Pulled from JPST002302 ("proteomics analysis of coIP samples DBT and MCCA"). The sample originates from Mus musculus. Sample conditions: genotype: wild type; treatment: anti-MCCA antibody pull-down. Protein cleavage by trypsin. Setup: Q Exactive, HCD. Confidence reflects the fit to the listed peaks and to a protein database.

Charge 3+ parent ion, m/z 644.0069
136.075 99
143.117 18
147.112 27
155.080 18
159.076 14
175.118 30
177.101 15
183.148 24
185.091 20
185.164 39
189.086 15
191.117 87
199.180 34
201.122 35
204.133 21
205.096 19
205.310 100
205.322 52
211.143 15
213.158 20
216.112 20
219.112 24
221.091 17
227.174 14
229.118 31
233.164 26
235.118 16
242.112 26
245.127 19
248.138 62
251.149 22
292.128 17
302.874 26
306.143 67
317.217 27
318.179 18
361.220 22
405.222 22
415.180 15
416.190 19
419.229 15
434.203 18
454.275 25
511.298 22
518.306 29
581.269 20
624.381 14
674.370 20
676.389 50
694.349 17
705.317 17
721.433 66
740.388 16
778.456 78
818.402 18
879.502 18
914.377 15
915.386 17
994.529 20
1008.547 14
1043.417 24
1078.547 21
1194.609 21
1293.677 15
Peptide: AFTGFIVEADTPGIH(cam)IGK
Estimated confidence: 0.50
Neutral mass: 1928.999 Da
Ions assigned:
136.075 99 unknown
143.117 18 unknown
147.112 27 y1
155.080 18 unknown
159.076 14 unknown
175.118 30 unknown
177.101 15 unknown
183.148 24 unknown
185.091 20 unknown
185.164 39 unknown
189.086 15 unknown
191.117 87 a2
199.180 34 unknown
201.122 35 unknown
204.133 21 y2
205.096 19 unknown
205.310 100 unknown
205.322 52 unknown
211.143 15 unknown
213.158 20 unknown
216.112 20 unknown
219.112 24 b2
221.091 17 unknown
227.174 14 unknown
229.118 31 unknown
233.164 26 unknown
235.118 16 unknown
242.112 26 unknown
245.127 19 unknown
248.138 62 unknown
251.149 22 unknown
292.128 17 unknown
302.874 26 unknown
306.143 67 int(FTG)
317.217 27 y3
318.179 18 int(GFI)
361.220 22 unknown
405.222 22 unknown
415.180 15 int(VEAD)
416.190 19 unknown
419.229 15 int(TGFI)
434.203 18 unknown
454.275 25 unknown
511.298 22 y4
518.306 29 unknown
581.269 20 unknown
624.381 14 y5
674.370 20 unknown
676.389 50 unknown
694.349 17 unknown
705.317 17 unknown
721.433 66 unknown
740.388 16 unknown
778.456 78 y7
818.402 18 unknown
879.502 18 y8
914.377 15 unknown
915.386 17 unknown
994.529 20 y9
1008.547 14 unknown
1043.417 24 unknown
1078.547 21 unknown
1194.609 21 y11
1293.677 15 y12